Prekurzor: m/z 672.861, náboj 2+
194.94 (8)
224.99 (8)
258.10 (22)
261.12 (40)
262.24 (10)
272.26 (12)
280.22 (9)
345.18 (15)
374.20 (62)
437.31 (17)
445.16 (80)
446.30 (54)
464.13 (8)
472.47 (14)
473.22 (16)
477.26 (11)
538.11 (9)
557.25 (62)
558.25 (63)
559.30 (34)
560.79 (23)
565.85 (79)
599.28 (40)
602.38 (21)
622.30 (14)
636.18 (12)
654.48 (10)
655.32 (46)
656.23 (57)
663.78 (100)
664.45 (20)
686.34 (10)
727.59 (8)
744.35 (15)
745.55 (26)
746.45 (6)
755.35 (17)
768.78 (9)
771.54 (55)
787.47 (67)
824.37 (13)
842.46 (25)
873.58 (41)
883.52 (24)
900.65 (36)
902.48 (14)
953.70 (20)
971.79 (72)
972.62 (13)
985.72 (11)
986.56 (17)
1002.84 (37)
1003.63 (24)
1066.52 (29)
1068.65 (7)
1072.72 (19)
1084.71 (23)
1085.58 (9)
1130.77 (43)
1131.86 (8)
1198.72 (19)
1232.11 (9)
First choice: LTQEEWLAINK
Estimated confidence: very strong, 99%
Competing matches: none
PTMs: none; Chemical formula: C61H97N15O19; Monoisotopic mass: 1343.7085 Da; Bonds covered: 9 of 10
Fragment ions: y2 at 261.12, y3 at 374.20, y7++ at 437.31, y4 at 445.16, b4 at 472.47, y5 at 558.25, y9++ at 565.85, parent-H2O++ at 663.78, y6-NH3 at 727.59, y6 at 744.35, b6 at 787.47, y7 at 873.58, b7-NH3 at 883.52, b7 at 900.65, b8-H2O at 953.70, b8 at 971.79, b8 iso1 at 972.62, y8 at 1002.84, b9-H2O at 1066.52, b9 at 1084.71, b9 iso1 at 1085.58, y9 at 1130.77, y9 iso1 at 1131.86, b10 at 1198.72

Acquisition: Sample organism: Populus tremula x Populus alba. The study asks whether poplar LYM2 paralogs and PcLYM2-2 splice variants are made as proteins and bind chitin. Leaf protein extracts of soil-grown grey poplar were enriched on chitin magnetic beads, and the pull-downs were separated by SDS-PAGE, digested in-gel and analysed by LC-MS/MS; there is no control group. Sample details: strain: INRA 717-1B4; material: leaf; extract: chitin bead affinity pull-down, SDS-PAGE gel slice in-gel tryptic digest. Digestion of the proteins employed trypsin. MS/MS acquired on LTQ Orbitrap Velos. Fragment tolerance: 0.5 m/z.